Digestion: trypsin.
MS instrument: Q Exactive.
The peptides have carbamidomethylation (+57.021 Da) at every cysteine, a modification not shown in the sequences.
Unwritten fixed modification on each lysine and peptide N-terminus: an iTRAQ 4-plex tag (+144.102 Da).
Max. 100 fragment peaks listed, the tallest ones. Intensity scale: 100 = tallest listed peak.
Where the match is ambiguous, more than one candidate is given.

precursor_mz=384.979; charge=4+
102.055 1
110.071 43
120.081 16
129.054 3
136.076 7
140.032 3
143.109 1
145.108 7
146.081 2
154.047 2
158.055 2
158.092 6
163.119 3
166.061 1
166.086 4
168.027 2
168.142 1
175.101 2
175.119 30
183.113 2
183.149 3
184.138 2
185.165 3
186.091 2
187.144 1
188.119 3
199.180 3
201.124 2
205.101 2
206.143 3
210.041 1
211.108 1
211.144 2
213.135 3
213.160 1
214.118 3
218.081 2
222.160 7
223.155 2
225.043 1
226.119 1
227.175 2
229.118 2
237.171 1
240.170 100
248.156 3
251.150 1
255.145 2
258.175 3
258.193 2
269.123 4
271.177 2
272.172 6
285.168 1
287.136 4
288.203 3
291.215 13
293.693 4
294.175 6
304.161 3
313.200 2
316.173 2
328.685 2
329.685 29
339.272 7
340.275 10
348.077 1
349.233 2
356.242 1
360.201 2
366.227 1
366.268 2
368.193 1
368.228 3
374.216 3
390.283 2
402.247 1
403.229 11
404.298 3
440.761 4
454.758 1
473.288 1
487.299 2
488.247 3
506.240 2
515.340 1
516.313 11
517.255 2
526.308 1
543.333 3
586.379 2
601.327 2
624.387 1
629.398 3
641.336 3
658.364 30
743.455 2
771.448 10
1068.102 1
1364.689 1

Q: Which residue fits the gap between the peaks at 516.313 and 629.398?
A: Between the peaks lies a gap of 113.085, matching leucine or isoleucine (L/I), for which the residue mass is 113.084.

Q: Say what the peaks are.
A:
mz,ion
175.12,y1
304.16,y2
403.23,y3
516.31,y4
629.40,y5
543.33,b3
272.17,b3^2
658.36,b4
329.69,b4^2
771.45,b5
454.76,b6^2
158.09,y1-NH3
287.14,y2-NH3
526.31,b3-NH3
641.34,b4-NH3
515.34,a3
743.46,a5
102.06,imm E
110.07,imm H
145.11,cleaved tag

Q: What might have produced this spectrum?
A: RIEDLHLLVER
Certainty: 0.99
Other candidates: n/a

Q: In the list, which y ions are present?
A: y1, y2, y3, y4 and y5.